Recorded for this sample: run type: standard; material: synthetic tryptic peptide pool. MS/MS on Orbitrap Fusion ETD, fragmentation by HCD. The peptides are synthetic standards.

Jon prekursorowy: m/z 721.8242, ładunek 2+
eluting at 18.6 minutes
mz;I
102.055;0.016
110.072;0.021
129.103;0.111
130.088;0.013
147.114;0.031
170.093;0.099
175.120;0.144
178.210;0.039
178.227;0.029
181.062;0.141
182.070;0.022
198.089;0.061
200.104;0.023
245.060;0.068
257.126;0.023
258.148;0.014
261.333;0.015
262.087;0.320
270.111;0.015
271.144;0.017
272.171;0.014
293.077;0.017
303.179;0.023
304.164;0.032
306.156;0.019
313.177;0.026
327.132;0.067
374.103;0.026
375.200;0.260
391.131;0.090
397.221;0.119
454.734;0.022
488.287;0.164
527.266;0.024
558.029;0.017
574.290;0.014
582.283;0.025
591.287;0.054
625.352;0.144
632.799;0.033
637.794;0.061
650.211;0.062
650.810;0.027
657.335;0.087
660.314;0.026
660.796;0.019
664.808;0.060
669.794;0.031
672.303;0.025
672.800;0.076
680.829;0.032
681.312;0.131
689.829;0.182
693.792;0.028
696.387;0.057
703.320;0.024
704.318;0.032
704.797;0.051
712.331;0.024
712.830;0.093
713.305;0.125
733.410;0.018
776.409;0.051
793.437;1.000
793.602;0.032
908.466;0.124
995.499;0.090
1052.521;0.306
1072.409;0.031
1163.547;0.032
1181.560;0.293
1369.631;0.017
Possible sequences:
* NM[Oxidation]EGSDPAHIAER, probability 99%
Chemical formula: C57H91N19O23S; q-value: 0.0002
Interpreted peaks:
imm. E 102.055
imm. H 110.072
y1 175.120
b2-CH4SO 198.089
b2-NH3 245.060
b2 262.087
y2 304.164
PAH internal 306.156
b3-CH4SO 327.132
b3-NH3 374.103
y3 375.200
b3 391.131
y7++ 397.221
y8++ 454.734
y4 488.287
y11-H2O++ 582.283
y11++ 591.287
y5 625.352
y12-CH4SO++ 632.799
b6 650.211
y12++ 664.808
parent-CH4SO++ 689.829
y6 696.387
parent-H2O++ 712.830
parent-NH3++ 713.305
y7-NH3 776.409
y7 793.437
y8 908.466
y9 995.499
y10 1052.521
y11-H2O 1163.547
y11 1181.560